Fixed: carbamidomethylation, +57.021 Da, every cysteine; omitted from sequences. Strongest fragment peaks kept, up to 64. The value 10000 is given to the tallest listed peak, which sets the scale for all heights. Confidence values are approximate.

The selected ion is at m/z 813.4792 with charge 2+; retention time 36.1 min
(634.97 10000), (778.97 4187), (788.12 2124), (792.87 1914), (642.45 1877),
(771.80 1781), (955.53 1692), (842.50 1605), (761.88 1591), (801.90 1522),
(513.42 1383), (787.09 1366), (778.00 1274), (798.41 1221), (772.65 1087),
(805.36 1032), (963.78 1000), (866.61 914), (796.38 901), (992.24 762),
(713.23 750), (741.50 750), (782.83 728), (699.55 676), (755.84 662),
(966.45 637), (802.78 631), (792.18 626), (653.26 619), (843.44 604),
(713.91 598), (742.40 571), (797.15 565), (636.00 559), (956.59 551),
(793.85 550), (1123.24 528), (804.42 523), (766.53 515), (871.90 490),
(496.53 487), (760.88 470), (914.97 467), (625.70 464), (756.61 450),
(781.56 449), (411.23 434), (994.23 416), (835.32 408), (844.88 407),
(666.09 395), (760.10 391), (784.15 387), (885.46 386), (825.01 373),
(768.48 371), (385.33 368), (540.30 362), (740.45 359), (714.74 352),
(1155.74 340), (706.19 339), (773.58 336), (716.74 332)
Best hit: DILESLITVEPLRK (confident)
Modifications: none
Theoretical neutral mass: 1624.9400 Da
Share of listed intensity explained: 16%
Bond coverage: 6 of 13
Source protein: Helix-turn-helix transcriptional regulator (B2M23_18825, A0AAC9QXM9)
Protein positions: 118-131
Taxon: Eubacterium limosum
Precursor neutral mass: 1624.944 Da
Residues whose order the peaks leave open: D1-E4, S5-L6, P11-K14
Peaks accounted for: 513.42 (y4) | 642.45 (y5) | 741.50 (y6) | 842.50 (y7) | 955.53 (y8) | 1155.74 (y10) | 885.46 (b8) | 540.30 (b5-H2O) | 766.53 (b7-H2O) | 843.44 (y7 M+1)

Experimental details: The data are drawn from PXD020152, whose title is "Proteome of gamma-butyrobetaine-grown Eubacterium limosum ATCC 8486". Organism of origin: Eubacterium limosum. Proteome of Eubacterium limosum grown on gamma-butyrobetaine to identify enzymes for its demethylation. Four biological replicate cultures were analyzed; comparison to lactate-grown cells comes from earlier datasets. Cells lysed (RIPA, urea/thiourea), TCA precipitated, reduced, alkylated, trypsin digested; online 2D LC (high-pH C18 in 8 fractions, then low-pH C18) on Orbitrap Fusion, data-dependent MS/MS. Experimental condition: strain: ATCC 8486; genome: CP019962.1; material: cells; treatment: gamma-butyrobetaine as growth substrate; dose: 50 mM; medium: defined anaerobic low salt medium. Proteins were cut into peptides with trypsin. Spectrometer: Orbitrap Fusion. MS2 resolution: low (0.5 m/z tolerance).